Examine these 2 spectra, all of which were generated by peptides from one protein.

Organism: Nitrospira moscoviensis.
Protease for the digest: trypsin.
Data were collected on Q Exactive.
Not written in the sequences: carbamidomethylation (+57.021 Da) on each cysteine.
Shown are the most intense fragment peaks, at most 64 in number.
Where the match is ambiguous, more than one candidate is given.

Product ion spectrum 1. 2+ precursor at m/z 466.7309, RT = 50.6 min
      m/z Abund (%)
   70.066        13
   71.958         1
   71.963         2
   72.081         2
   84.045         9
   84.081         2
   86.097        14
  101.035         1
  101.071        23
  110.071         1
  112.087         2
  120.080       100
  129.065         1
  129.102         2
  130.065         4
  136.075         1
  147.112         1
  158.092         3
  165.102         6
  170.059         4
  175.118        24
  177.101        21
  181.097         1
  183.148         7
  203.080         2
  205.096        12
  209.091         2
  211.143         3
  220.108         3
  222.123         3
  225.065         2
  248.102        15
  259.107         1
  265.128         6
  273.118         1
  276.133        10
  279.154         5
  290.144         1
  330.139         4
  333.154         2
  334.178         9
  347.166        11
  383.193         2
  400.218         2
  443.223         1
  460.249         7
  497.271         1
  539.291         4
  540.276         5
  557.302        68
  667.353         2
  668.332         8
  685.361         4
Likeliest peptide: (+43.01)-GFQPLGDR - probable, 85%
Labelled peaks: 120.080 (immonium F) | 557.302 (y5) | 175.118 (y1) | 101.071 (immonium Q) | 248.102 (b2) | 86.097 (immonium L/I) | 70.066 (immonium P) | 347.166 (y3) | 276.133 (int FQ) | 84.045 (immonium Q-NH3) | 334.178 (y6-H2O 2+) | 668.332 (y6-NH3) | 460.249 (y4) | 183.148 (int PL-CO) | 540.276 (y5-NH3) | 279.154 (y5 2+) | 685.361 (y6) | 330.139 (y3-NH3) | 539.291 (y5-H2O) | 158.092 (y1-NH3) | 211.143 (int PL) | 220.108 (a2) | 112.087 (immonium R-NH3) | 667.353 (y6-H2O) | 383.193 (int PLGD) | 443.223 (y4-NH3) | 101.035 (b1) | 290.144 (y2) | 273.118 (y2-NH3)

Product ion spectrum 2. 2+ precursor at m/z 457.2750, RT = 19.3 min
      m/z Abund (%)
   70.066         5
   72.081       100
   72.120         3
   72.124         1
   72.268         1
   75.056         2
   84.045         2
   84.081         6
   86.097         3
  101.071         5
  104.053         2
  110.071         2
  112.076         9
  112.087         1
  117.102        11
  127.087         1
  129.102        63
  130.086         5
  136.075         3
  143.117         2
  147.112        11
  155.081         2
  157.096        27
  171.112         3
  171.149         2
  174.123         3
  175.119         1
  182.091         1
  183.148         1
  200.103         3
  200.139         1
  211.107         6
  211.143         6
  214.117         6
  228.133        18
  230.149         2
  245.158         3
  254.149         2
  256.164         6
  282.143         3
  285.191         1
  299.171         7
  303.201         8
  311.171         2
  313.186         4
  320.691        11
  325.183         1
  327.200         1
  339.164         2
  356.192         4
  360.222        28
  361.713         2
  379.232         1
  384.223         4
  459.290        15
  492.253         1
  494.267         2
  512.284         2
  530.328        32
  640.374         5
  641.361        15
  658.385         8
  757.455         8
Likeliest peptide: GVVQAVGK(+27.99)K - probable, 90%
Labelled peaks: 72.081 (immonium V) | 129.102 (a2) | 530.328 (y5) | 360.222 (y3) | 157.096 (b2) | 228.133 (int VQ) | 459.290 (y4) | 641.361 (y6-NH3) | 147.112 (y1) | 658.385 (y6) | 303.201 (y2) | 757.455 (y7) | 299.171 (int VQA) | 84.081 (immonium K-NH3) | 214.117 (int GK(+27.99)) | 256.164 (b3) | 101.071 (immonium Q) | 130.086 (y1-NH3) | 356.192 (int QAVG) | 384.223 (b4) | 313.186 (int VGK(+27.99)) | 171.112 (int AV) | 200.103 (int QA) | 84.045 (immonium Q-NH3) | 143.117 (int AV-CO) | 230.149 (y4 2+) | 200.139 (int VQ-CO) | 285.191 (y2-H2O) | 327.200 (int VVQ) | 379.232 (y7 2+)

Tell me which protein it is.
Co-chaperonin GroES (groS, A0A0K2GAU8).

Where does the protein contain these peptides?
GFQPLGDR (14-21), GVVQAVGKK (50-58).

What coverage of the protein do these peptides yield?
The sequence coverage is 17 of 99 residues, equal to 17%.